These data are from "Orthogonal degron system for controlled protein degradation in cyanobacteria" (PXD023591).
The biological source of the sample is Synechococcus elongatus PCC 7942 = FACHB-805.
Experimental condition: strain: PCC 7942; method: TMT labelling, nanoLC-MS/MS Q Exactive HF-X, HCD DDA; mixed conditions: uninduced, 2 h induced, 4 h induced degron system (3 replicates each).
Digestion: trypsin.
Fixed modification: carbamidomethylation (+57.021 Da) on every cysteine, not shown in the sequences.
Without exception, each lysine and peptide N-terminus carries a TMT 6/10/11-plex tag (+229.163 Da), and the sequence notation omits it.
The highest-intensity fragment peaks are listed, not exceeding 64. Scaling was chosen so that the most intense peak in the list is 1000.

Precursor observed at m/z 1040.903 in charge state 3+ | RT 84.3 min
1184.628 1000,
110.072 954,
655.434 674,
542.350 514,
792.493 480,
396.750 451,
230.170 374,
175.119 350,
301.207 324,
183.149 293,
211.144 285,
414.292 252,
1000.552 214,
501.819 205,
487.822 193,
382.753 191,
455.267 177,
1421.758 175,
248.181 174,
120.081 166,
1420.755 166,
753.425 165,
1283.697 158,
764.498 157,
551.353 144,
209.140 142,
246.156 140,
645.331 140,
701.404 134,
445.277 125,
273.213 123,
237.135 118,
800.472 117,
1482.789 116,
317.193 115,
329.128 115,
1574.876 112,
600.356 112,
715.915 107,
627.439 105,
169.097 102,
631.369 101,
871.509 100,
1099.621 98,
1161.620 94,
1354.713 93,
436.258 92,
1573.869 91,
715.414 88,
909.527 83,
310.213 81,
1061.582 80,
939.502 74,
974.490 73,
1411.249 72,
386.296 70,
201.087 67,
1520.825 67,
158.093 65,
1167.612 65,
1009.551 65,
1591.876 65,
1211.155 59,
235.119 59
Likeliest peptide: ALGETVAEVMTAQPLTIAADRPLPEAAR
P(correct): 90%
Intensity explained: 27%; Bonds covered: 13 of 27; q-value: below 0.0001; From protein: CBS (SEM0025, Q8GJL5); Measured neutral mass: 3119.687 Da
Ion assignments:
cleaved tag	230.170
y1	175.119
b1	301.207
b2	414.292
b8	1000.552
y8++	455.267
y7	753.425
y2	246.156
b5	701.404
a1	273.213
b6	800.472
y3	317.193
y15-NH3 13C	1574.876
b4	600.356
b7	871.509
b9	1099.621
y15-NH3	1573.869
y8	909.527
a2	386.296
y1-NH3	158.093